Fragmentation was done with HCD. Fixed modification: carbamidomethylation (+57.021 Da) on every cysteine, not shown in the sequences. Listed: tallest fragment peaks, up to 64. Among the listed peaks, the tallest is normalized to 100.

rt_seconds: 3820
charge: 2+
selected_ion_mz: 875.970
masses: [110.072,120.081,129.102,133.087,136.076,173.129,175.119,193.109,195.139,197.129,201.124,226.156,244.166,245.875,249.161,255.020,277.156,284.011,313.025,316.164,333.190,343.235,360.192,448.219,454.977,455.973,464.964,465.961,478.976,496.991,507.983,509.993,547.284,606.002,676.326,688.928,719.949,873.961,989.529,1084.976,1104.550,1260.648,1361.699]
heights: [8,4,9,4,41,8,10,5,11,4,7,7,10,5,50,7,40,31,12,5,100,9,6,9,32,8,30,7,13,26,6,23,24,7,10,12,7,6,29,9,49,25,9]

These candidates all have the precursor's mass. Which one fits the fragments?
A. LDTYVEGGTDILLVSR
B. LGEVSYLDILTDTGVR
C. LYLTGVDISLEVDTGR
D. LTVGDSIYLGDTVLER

Answer: C (LYLTGVDISLEVDTGR). The b and y ions that match come to 1 for A, 3 for B, 10 for C and 1 for D.

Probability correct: 99%
Annotated peaks:
333.19,y3
249.16,a2
1104.55,y10
136.08,Y immonium
277.16,b2
989.53,y9
1260.65,y12
547.28,y5
676.33,y6
175.12,y1
1361.70,y13
448.22,y4
173.13,IS-CO internal
201.12,IS internal
316.16,y3-NH3